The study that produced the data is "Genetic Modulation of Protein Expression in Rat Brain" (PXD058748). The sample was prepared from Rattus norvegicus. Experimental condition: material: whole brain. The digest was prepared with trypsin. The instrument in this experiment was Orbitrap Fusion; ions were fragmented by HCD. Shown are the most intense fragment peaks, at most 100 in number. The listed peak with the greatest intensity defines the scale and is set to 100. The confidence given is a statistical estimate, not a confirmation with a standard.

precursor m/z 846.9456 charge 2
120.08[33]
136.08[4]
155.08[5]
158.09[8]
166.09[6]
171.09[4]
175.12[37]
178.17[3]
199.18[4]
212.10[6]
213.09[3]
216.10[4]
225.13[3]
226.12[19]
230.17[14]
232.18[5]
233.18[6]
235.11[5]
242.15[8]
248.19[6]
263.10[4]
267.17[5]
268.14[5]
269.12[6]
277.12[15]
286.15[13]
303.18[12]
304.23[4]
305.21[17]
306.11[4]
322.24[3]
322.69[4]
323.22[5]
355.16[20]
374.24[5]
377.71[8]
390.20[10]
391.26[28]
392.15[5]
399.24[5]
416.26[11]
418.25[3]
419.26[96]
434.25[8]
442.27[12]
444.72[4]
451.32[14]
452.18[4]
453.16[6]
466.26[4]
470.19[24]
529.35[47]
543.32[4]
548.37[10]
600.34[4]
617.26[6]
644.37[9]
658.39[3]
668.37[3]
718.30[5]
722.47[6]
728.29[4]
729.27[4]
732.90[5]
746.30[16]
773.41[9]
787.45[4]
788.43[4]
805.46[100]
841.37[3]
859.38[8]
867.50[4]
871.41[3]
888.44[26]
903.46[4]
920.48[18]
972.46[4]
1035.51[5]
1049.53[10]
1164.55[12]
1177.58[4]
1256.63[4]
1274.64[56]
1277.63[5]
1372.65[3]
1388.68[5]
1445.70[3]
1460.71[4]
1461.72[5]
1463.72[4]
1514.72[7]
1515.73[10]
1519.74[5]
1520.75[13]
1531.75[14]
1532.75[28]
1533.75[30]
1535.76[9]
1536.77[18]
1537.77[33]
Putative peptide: [+304.2071]-NPQEDFELIQR - 99%
Modified residues: a TMTpro tag on the N-terminus
Molecular formula: C68[13C]7H118N18[15N]2O24
Calculated mass: 1691.8803 Da
Mass error: -2.2 ppm
Explained intensity: 62%
Backbone bonds with an ion: 10 of 10
Source protein: Mitogen-activated protein kinase kinase kinase kinase 3 (Map4k3, Q924I2)
Residues: 11-21
Organism: Rattus norvegicus
Precursor neutral mass: 1691.877 Da
Residues whose order the peaks leave open: none
Peak assignments:
| m/z | ion |
|---|---|
| 120.08 | imm(F) |
| 158.09 | y1-NH3 |
| 175.12 | y1 |
| 226.12 | internal PQ |
| 235.11 | internal DF-CO |
| 242.15 | internal IQ |
| 263.10 | internal DF |
| 277.12 | internal FE |
| 286.15 | y2-NH3 |
| 303.18 | y2 |
| 305.21 | cleaved tag |
| 355.16 | internal PQE |
| 390.20 | internal FEL |
| 391.26 | a1 |
| 392.15 | internal EDF |
| 399.24 | y3-NH3 |
| 416.26 | y3 |
| 419.26 | b1 |
| 470.19 | internal PQED |
| 529.35 | y4 |
| 617.26 | internal PQEDF |
| 644.37 | b3 |
| 658.39 | y5 |
| 746.30 | internal PQEDFE |
| 773.41 | b4 |
| 787.45 | y6-H2O |
| 788.43 | y6-NH3 |
| 805.46 | y6 |
| 871.41 | b5-NH3 |
| 888.44 | b5 |
| 903.46 | y7-NH3 |
| 920.48 | y7 |
| 1035.51 | b6 |
| 1049.53 | y8 |
| 1164.55 | b7 |
| 1177.58 | y9 |
| 1256.63 | y10-H2O |
| 1274.64 | y10 |
| 1277.63 | b8 |